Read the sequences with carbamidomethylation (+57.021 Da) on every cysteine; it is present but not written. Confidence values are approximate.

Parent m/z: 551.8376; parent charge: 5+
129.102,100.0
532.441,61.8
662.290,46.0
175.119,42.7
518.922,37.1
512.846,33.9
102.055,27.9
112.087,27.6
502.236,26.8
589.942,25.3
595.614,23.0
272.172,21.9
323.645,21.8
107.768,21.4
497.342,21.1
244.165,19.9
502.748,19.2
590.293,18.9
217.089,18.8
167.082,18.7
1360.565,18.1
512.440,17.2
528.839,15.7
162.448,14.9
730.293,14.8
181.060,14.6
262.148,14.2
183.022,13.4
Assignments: none
Proposed peptide: not identified

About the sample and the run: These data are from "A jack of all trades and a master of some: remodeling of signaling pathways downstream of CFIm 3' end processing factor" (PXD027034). Organism of origin: Homo sapiens. Conditions of this sample: material: cultured cells (cell line). The instrument in this experiment was Q Exactive HF.